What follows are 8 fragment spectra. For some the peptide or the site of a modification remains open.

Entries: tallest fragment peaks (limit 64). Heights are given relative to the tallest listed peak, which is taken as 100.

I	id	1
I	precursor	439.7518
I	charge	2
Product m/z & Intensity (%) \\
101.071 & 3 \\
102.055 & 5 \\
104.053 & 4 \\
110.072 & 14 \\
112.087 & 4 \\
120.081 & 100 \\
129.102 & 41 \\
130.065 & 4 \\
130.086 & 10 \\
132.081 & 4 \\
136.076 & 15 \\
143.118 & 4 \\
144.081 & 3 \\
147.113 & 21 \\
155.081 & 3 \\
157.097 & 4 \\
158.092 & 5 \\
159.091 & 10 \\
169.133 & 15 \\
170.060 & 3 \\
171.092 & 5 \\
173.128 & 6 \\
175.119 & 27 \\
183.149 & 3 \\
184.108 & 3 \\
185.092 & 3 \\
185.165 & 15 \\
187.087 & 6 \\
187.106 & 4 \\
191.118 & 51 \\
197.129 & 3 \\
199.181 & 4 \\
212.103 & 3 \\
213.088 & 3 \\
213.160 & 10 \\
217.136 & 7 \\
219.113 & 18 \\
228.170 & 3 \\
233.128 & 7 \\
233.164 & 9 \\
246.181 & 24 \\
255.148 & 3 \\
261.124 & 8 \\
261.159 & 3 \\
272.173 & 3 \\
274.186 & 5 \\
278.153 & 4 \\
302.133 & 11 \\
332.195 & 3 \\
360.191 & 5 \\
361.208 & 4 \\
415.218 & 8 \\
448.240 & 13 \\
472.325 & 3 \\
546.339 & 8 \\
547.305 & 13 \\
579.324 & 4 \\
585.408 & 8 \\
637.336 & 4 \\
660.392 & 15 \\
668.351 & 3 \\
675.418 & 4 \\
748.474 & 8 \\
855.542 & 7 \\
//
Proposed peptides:
1. AFLVSN(+0.98)VK (confidence 99%)
Labelled peaks: immonium F at 120.081; a2 at 191.118; y1-H2O at 129.102; y2 at 246.181; y1 at 147.113; b2 at 219.113; internal LV-CO at 185.165; y6 at 660.392; y4 at 448.240; y5 at 547.305; internal VSN(+0.98) at 302.133; internal LV at 213.160; y1-NH3 at 130.086; internal FL-CO at 233.164; internal LVSN(+0.98) at 415.218; internal VS at 187.106; y3 at 361.208; internal FL at 261.159; y2-H2O at 228.170; b3 at 332.195

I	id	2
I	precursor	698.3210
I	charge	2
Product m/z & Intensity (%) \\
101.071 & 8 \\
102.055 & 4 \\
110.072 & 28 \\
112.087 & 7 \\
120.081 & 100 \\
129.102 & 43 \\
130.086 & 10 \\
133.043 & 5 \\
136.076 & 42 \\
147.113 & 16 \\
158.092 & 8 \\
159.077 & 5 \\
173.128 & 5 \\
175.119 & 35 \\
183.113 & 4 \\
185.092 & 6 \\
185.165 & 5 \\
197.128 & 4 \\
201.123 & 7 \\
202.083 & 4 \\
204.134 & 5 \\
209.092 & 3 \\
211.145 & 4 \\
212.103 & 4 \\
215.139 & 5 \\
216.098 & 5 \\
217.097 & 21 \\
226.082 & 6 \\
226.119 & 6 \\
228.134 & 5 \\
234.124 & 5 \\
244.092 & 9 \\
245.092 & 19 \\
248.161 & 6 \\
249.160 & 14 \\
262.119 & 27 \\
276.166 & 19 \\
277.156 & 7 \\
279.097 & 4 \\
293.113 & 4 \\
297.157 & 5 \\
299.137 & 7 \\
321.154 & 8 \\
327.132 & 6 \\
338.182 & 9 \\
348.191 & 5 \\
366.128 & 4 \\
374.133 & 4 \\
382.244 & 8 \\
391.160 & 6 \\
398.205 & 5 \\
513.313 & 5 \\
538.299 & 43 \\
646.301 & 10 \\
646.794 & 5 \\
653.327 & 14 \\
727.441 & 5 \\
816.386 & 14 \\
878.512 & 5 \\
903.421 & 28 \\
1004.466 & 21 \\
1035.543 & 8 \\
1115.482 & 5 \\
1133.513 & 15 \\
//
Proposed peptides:
1. FNETSYDSIYR picked at isotope +1 (confidence 99%)
Labelled peaks: immonium F at 120.081; y4 at 538.299; immonium Y at 136.076; y1 at 175.119; y7 at 903.421; b2 at 262.119; y8 at 1004.466; b2-NH3 at 245.092; y9 at 1133.513; y5 at 653.327; internal IY-CO at 249.160; y6 at 816.386; y2 at 338.182; internal NE at 244.092; y1-NH3 at 158.092; y2-NH3 at 321.154; internal SI at 201.123; immonium R-NH3 at 112.087; internal IY at 277.156; internal NE-H2O at 226.082; b3 at 391.160; a2 at 234.124; internal SI-CO at 173.128; internal NE-CO at 216.098; internal SI-H2O at 183.113; b3-NH3 at 374.133; immonium E at 102.055; internal YD at 279.097; internal SYD at 366.128

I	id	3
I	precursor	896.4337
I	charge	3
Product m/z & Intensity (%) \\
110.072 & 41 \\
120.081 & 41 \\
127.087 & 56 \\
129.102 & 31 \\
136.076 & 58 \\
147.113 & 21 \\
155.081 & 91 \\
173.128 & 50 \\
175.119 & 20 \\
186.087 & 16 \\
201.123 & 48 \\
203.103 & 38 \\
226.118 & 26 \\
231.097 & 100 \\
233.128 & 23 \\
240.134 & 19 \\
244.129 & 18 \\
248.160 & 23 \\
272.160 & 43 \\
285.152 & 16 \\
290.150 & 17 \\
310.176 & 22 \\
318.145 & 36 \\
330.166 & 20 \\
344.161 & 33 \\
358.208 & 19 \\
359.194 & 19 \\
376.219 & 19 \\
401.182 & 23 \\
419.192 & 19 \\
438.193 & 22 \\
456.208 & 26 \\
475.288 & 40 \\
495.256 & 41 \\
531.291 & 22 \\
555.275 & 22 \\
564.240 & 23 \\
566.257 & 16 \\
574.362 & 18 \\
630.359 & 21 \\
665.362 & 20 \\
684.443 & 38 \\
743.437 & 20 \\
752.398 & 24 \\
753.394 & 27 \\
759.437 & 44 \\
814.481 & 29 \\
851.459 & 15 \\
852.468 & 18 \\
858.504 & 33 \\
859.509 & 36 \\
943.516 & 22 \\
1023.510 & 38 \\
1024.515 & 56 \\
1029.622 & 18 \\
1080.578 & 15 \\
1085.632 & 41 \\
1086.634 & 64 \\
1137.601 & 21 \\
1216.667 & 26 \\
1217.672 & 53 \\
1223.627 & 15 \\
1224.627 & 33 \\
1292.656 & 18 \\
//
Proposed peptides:
1. SIAVC(+57.02)LMHAYTFPDHEALVGEVAR picked at isotope +1 (confidence 90%)
Labelled peaks: immonium Y at 136.076; a2 at 173.128; b2 at 201.123; b3 at 272.160; immonium F at 120.081; immonium H at 110.072; y8 at 814.481; y5 at 531.291; y9 at 943.516; y6 at 630.359; y1 at 175.119; y7 at 743.437; y12 at 1292.656; y10 at 1080.578

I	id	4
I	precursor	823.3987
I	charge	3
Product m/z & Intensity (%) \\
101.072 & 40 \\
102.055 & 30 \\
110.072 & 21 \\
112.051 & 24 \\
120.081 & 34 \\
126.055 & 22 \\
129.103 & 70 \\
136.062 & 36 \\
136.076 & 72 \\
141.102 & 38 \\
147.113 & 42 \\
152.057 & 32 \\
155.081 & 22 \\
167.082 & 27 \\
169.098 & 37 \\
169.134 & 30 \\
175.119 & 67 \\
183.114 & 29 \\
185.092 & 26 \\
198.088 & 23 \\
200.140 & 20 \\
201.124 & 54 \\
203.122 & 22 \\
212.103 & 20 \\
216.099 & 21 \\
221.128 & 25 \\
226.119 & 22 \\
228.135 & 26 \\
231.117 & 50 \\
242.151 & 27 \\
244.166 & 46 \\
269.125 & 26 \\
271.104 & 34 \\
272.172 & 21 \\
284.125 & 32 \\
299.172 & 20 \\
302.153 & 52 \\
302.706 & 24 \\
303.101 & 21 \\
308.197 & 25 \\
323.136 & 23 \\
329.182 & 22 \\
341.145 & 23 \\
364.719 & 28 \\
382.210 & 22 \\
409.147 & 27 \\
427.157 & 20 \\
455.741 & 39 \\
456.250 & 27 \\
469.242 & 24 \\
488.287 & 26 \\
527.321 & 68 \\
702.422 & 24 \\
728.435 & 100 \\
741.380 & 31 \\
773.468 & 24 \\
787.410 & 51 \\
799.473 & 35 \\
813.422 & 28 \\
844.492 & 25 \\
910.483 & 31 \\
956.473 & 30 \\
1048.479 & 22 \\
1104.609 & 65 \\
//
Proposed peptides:
1. VMAIPPTPGASAQPVQT(+79.97)PMGPPSR picked at isotope +1 (confidence 25%)
2. PAGTVPSQPRSSGGQPRPSGS(+79.97)QPR (confidence 10%)
3. another sequence or form (confidence 65%)
Labelled peaks, assuming the first: y1 at 175.119; b3 at 302.153; b2 at 231.117; immonium Q at 101.072; y7 at 741.380; y4 at 456.250; a2 at 203.122

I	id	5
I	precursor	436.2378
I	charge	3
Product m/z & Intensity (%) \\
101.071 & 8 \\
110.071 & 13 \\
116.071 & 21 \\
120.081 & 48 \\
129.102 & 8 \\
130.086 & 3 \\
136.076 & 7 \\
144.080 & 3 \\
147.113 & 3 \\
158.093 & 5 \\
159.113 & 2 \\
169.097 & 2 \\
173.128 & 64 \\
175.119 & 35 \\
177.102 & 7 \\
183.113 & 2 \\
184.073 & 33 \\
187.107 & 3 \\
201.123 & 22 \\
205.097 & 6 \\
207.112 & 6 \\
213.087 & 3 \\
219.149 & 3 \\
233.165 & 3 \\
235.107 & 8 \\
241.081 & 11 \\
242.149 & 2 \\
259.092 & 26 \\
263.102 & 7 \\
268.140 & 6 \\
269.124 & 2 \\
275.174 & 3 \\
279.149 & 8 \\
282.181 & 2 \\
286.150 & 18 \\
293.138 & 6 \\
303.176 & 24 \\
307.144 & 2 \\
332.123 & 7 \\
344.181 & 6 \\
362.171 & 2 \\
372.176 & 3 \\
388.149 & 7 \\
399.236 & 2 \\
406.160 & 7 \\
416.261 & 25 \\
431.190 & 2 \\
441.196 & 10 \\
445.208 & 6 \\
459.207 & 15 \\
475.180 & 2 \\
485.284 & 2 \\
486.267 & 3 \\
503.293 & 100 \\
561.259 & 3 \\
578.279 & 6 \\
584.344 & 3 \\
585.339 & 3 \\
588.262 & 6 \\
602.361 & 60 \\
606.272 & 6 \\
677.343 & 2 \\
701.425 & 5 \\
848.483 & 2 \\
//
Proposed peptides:
1. SLE(+14.02)DFVVSLQR (confidence 85%)
2. another sequence or form (confidence 15%)
Labelled peaks: y4 at 503.293; a2 at 173.128; y5 at 602.361; immonium F at 120.081; y1 at 175.119; internal E(+14.02)D at 259.092; y3 at 416.261; y2 at 303.176; b2 at 201.123; y2-NH3 at 286.150; b4 at 459.207; internal E(+14.02)D-H2O at 241.081; b4-H2O at 441.196; internal DF-CO at 235.107; immonium Q at 101.071; internal DF at 263.102; internal E(+14.02)DF-H2O at 388.149; internal E(+14.02)DF at 406.160; b3 at 344.181; a5 at 578.279; b5-H2O at 588.262; b5 at 606.272; y6 at 701.425; y1-NH3 at 158.093; y4-NH3 at 486.267; internal VS at 187.107; y5-H2O at 584.344; internal LE(+14.02)D at 372.176; y5-NH3 at 585.339; y4-H2O at 485.284; internal VS-H2O at 169.097; internal DFV at 362.171; y3-NH3 at 399.236; internal VS-CO at 159.113; internal LQ at 242.149; b2-H2O at 183.113

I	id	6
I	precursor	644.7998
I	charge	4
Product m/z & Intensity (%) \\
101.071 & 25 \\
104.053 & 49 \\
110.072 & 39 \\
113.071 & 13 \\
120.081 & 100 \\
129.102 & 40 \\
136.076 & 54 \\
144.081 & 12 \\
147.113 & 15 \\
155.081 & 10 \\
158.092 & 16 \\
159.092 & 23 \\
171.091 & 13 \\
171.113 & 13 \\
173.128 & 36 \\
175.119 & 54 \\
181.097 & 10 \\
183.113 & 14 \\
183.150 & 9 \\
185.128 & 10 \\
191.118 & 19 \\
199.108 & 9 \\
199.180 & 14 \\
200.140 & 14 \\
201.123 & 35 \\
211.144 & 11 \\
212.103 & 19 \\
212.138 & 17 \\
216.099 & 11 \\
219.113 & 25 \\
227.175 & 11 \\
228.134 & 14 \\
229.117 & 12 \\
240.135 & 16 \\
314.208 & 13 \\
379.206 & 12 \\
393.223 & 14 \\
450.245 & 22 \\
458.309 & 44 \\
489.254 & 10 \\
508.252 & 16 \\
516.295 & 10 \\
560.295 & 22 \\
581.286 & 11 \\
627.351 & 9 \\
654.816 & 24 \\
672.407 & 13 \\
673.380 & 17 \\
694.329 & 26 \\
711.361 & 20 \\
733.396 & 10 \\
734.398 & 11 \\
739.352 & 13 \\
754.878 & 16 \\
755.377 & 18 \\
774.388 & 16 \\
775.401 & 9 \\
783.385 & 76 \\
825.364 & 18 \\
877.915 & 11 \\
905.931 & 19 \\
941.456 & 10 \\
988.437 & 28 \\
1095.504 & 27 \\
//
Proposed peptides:
1. FAMSQQAGGMGSLGRPGAMGTMAFGR picked at isotope +2 (confidence 70%)
2. FAMSQQ(+0.98)AGGMGSLGRPGAMGTMAFGR picked at isotope +1 (confidence 15%)
3. FAMSQ(+0.98)QAGGMGSLGRPGAMGTMAFGR picked at isotope +1 (confidence 15%)
Labelled peaks, assuming the first: immonium F at 120.081; y16(2+) at 783.385; y1 at 175.119; immonium M at 104.053; internal SL-CO at 173.128; internal SL at 201.123; b21-H2O(2+) at 988.437; y11 at 1095.504; b2 at 219.113; immonium Q at 101.071; y13(2+) at 654.816; y4 at 450.245; y14(2+) at 711.361; y19(2+) at 905.931; a2 at 191.118; y15(2+) iso1 at 755.377; y16-H2O(2+) at 774.388; y15(2+) at 754.878; y1-NH3 at 158.092; internal SL-H2O at 183.113; internal LG at 171.113; y7 at 739.352; y3 at 379.206; y5 at 581.286; internal SQ at 216.099; internal PG at 155.081; y20(2+) at 941.456

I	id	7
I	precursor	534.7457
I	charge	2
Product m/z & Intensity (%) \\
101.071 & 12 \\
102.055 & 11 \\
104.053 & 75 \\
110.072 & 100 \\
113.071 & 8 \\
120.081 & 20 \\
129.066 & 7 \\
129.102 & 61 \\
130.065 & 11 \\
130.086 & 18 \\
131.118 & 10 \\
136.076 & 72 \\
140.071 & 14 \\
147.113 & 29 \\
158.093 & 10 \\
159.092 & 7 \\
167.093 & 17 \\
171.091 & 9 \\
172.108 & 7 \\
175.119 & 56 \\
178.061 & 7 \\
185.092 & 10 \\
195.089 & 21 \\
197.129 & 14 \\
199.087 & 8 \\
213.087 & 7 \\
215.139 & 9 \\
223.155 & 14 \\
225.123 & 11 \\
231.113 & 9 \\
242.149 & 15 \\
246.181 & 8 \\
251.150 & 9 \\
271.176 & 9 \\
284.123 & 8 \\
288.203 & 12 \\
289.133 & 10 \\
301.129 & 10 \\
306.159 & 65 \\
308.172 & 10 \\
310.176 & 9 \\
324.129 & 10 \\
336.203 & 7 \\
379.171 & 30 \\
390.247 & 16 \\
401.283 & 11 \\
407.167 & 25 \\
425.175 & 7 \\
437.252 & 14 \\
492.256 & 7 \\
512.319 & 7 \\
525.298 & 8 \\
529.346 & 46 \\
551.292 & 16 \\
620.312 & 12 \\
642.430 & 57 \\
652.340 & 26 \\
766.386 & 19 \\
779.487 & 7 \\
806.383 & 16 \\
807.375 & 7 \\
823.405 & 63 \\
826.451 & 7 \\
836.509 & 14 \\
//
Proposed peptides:
1. GGMGNTNTFR(+14.02) (confidence 45%)
2. another sequence or form (confidence 55%)
Labelled peaks: immonium M at 104.053; y7 at 823.405; y5 at 652.340; immonium F at 120.081; y6 at 766.386; y7-NH3 at 806.383; y4 at 551.292; y3 at 437.252; y1-NH3 at 172.108; y2 at 336.203

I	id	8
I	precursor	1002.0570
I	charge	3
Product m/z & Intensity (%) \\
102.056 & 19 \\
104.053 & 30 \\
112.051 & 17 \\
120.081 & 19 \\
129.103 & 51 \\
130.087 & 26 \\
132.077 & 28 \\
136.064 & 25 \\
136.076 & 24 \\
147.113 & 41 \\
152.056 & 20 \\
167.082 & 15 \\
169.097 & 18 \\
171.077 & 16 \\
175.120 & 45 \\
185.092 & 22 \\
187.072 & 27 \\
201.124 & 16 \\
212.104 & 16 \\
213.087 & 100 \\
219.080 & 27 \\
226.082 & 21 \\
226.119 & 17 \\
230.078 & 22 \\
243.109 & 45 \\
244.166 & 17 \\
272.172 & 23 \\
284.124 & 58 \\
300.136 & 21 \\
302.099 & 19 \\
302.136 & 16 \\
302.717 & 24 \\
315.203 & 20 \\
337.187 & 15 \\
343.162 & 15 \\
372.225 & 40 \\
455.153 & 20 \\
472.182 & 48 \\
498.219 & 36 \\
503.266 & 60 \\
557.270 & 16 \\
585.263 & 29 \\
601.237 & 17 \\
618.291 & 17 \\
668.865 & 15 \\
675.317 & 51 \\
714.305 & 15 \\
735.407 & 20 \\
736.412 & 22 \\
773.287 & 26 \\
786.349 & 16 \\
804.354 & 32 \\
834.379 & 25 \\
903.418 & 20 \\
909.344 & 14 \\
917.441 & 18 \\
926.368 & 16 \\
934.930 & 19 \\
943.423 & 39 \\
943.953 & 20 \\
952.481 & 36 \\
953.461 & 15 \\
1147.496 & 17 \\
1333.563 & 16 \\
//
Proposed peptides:
1. NQNDIEDNPDAVDMGEDDLEGDMGS(+79.97)VK picked at isotope +2 (confidence 95%)
Labelled peaks: y5-H3PO4 at 503.266; internal PDA at 284.124; y7-H3PO4 at 675.317; y1-H2O at 129.103; b4 at 472.182; b2 at 243.109; y1 at 147.113; y4-H3PO4 at 372.225; internal PDAVD at 498.219; y8-H3PO4 at 804.354; immonium M at 104.053; b5 at 585.263; y7 at 773.287; y1-NH3 at 130.087; b2-NH3 at 226.082; b4-NH3 at 455.153; y3-H3PO4 at 315.203; immonium E at 102.056; internal GED at 302.099; y9-H3PO4 at 917.441; y6-H3PO4 at 618.291; y5 at 601.237; y11-H3PO4 at 1147.496; a5 at 557.270; y13-H3PO4 at 1333.563; b6 at 714.305; internal NDI at 343.162

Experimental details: Sampled organism(s): Neurospora crassa. Proteolysis was carried out with trypsin. Data were collected on Q Exactive.